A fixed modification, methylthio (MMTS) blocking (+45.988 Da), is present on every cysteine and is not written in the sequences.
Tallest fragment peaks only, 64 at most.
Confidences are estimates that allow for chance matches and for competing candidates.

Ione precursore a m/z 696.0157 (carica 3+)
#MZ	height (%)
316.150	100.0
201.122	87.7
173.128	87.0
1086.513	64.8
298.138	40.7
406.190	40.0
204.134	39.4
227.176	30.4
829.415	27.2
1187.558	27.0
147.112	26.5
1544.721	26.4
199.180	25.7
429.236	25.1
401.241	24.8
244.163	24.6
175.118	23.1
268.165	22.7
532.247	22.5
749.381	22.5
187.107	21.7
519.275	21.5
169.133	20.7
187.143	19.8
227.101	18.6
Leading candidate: LSDIIEDLTHEAMVISN[Deamidated]GK
Conf.: 0.99
Modified residues: deamidation on N17; Molecular formula: C89H148N22O33S; Theoretical neutral mass: 2085.0300 Da; Precursor mass error: -2.3 ppm; Share of listed intensity explained: 83%; Bond coverage: 11 of 18
Annotation: 147.112 is y1, 173.128 is a2, 187.107 is y2-17, 199.180 is II-28 internal, 201.122 is b2, 204.134 is y2, 227.176 is II internal, 298.138 is b3-18, 316.150 is b3, 401.241 is a4, 406.190 is y4, 429.236 is b4, 519.275 is y5, 749.381 is y7, 829.415 is y15^2, 1086.513 is y10, 1187.558 is y11, 1544.721 is y14

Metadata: Sample: Saccharomyces cerevisiae. Sample conditions: material: whole cell lysate, affinity pulldown eluate; medium: YPD; time: mid-exponential phase. Proteins were subjected to digestion with trypsin. MS used: Q Exactive.